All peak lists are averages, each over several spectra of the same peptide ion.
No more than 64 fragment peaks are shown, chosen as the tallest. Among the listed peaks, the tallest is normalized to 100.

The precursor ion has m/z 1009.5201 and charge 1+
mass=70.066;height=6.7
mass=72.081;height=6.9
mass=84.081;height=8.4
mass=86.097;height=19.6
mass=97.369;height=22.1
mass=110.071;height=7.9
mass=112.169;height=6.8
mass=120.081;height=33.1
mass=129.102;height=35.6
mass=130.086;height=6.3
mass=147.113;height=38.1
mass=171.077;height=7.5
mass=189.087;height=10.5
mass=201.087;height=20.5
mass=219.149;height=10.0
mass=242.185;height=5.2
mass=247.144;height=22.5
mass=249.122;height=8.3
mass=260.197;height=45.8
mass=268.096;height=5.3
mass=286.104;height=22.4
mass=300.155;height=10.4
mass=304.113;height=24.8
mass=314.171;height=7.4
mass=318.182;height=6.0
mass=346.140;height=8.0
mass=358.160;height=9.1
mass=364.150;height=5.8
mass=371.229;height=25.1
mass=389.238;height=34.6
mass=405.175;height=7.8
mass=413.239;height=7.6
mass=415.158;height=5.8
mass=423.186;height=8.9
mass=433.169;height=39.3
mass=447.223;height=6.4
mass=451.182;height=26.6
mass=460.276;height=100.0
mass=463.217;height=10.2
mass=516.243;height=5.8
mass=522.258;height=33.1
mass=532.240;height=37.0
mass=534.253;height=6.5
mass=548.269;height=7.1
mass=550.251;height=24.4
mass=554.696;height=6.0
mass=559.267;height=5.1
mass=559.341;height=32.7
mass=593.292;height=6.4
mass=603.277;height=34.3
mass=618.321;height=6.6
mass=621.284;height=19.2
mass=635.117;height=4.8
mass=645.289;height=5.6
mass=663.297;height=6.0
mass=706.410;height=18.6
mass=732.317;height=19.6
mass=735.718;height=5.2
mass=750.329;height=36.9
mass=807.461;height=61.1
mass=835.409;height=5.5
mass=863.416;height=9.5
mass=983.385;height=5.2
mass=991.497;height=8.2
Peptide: SN(+0.98)TFVAELK
Assignment confidence: 99%
Runners-up: none in contention
Modified residues: deamidation on N2; Cleavages seen: 7 of 8; Species: Escherichia coli; Residues the ladder does not order: S1-N2
Fragment ions:
mass=70.066;height=6.7 <?>
mass=72.081;height=6.9 <imm. V>
mass=84.081;height=8.4 <imm. K-17>
mass=86.097;height=19.6 <imm. L/I>
mass=97.369;height=22.1 <?>
mass=110.071;height=7.9 <?>
mass=112.169;height=6.8 <?>
mass=120.081;height=33.1 <imm. F>
mass=129.102;height=35.6 <y1-18>
mass=130.086;height=6.3 <?>
mass=147.113;height=38.1 <y1>
mass=171.077;height=7.5 <?>
mass=189.087;height=10.5 <?>
mass=201.087;height=20.5 <internal AE>
mass=219.149;height=10.0 <internal FV-28>
mass=242.185;height=5.2 <y2-18>
mass=247.144;height=22.5 <internal FV>
mass=249.122;height=8.3 <internal TF>
mass=260.197;height=45.8 <y2>
mass=268.096;height=5.3 <?>
mass=286.104;height=22.4 <?>
mass=300.155;height=10.4 <internal VAE>
mass=304.113;height=24.8 <b3>
mass=314.171;height=7.4 <internal AEL>
mass=318.182;height=6.0 <internal FVA>
mass=346.140;height=8.0 <internal N(+0.98)TF-18>
mass=358.160;height=9.1 <?>
mass=364.150;height=5.8 <internal N(+0.98)TF>
mass=371.229;height=25.1 <y3-18>
mass=389.238;height=34.6 <y3>
mass=405.175;height=7.8 <?>
mass=413.239;height=7.6 <internal VAEL>
mass=415.158;height=5.8 <?>
mass=423.186;height=8.9 <a4>
mass=433.169;height=39.3 <b4-18>
mass=447.223;height=6.4 <internal FVAE>
mass=451.182;height=26.6 <b4>
mass=460.276;height=100.0 <y4>
mass=463.217;height=10.2 <internal N(+0.98)TFV>
mass=516.243;height=5.8 <?>
mass=522.258;height=33.1 <a5>
mass=532.240;height=37.0 <b5-18>
mass=534.253;height=6.5 <?>
mass=548.269;height=7.1 <?>
mass=550.251;height=24.4 <b5>
mass=554.696;height=6.0 <?>
mass=559.267;height=5.1 <?>
mass=559.341;height=32.7 <y5>
mass=593.292;height=6.4 <a6>
mass=603.277;height=34.3 <b6-18>
mass=618.321;height=6.6 <?>
mass=621.284;height=19.2 <b6>
mass=635.117;height=4.8 <?>
mass=645.289;height=5.6 <?>
mass=663.297;height=6.0 <?>
mass=706.410;height=18.6 <y6>
mass=732.317;height=19.6 <b7-18>
mass=735.718;height=5.2 <?>
mass=750.329;height=36.9 <b7>
mass=807.461;height=61.1 <y7>
mass=835.409;height=5.5 <a8>
mass=863.416;height=9.5 <b8>
mass=983.385;height=5.2 <?>
mass=991.497;height=8.2 <parent-18>

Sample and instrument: The sample was obtained from Escherichia coli. These are HCD spectra.